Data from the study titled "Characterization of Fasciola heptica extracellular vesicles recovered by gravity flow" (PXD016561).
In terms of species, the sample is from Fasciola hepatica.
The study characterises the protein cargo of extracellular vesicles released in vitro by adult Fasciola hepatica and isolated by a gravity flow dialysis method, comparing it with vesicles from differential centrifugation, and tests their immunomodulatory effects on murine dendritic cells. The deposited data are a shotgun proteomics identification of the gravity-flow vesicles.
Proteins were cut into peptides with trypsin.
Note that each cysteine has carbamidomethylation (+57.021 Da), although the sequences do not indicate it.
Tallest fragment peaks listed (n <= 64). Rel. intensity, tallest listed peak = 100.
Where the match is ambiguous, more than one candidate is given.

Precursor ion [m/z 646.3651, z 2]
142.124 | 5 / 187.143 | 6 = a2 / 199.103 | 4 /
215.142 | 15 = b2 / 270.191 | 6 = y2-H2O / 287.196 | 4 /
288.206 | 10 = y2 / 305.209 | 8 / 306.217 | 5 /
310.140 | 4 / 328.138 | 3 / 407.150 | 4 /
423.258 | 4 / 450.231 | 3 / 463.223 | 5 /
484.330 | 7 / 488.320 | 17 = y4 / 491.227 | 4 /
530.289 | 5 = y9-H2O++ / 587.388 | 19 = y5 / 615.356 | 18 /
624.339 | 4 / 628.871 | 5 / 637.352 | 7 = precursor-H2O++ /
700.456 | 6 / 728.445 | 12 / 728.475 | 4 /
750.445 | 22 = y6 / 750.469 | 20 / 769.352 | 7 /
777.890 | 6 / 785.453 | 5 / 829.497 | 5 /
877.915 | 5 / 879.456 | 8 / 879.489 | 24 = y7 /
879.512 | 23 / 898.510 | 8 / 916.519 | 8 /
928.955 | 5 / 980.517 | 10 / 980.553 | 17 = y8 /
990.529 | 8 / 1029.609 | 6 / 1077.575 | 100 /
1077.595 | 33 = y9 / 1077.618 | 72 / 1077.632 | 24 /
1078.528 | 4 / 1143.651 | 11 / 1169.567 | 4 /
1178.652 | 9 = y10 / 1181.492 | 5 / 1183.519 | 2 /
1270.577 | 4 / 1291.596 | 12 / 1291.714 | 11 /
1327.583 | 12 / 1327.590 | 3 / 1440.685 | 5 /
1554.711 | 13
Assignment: LTPTEYVSLIR (prob. 99%)
Chemical formula: C59H98N14O18; Theoretical neutral mass: 1290.7184 Da; Precursor mass error: -2.1 ppm; Explained intensity: 27%; Bond coverage: 8 of 10; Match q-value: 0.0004; From protein: Solute carrier family 12 member 9 (D915_006374, A0A4E0R7B2); Residues: 453-463; Taxon: Fasciola hepatica